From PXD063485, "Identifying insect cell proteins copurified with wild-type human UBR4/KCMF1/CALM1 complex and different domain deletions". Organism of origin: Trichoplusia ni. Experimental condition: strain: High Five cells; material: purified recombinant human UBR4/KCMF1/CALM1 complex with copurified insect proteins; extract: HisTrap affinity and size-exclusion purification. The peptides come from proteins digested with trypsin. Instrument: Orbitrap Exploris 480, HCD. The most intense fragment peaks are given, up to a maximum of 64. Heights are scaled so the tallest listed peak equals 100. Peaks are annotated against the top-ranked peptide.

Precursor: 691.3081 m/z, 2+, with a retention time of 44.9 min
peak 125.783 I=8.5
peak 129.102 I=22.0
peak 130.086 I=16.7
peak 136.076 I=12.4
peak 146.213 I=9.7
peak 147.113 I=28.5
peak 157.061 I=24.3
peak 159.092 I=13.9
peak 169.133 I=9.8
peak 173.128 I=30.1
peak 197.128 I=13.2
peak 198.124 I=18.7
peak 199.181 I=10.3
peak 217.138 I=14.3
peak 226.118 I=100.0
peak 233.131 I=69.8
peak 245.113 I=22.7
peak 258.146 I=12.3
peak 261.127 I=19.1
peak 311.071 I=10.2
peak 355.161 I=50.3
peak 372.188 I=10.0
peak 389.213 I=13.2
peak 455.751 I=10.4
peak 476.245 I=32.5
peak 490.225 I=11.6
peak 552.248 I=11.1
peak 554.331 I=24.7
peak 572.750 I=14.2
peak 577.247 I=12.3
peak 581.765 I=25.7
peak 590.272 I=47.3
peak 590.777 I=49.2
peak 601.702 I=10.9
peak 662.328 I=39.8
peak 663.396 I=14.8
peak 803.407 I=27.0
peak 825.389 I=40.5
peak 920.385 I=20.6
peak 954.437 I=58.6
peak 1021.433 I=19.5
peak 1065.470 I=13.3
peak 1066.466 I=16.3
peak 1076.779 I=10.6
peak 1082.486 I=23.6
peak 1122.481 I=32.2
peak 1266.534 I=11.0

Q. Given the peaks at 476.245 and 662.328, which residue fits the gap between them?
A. For a gap of 186.083, the match is tryptophan (W), with residue mass 186.079.

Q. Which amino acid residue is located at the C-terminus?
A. Lysine, K.

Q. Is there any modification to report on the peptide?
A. Negative.

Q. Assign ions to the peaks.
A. 954.437 is y7, 355.161 is internal PQE, 590.777 is y9²⁺ iso1, 590.272 is y9²⁺, 825.389 is y6, 662.328 is y5, 476.245 is y4, 147.113 is y1, 581.765 is y9-NH3²⁺, 1082.486 is y8, 129.102 is y1-H2O, 130.086 is y1-NH3, 1066.466 is y8-NH3 iso1, 159.092 is imm W, 1065.470 is y8-NH3, 389.213 is y3, 136.076 is imm Y, 258.146 is y2-NH3, 372.188 is y3-NH3

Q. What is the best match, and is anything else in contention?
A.
1. SDPQEYWSNQK, 99%

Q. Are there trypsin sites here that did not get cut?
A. No.

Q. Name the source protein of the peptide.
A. THO complex subunit 2 (LOC113508377, A0A7E5X1X0), residues 336 to 346.

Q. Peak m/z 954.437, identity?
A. The identity of the m/z 954.437 peak is y7: the last 7 residues (EYWSNQK), charge 1+.

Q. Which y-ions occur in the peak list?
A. y1, y3, y4, y5, y6, y7, y8 and y9.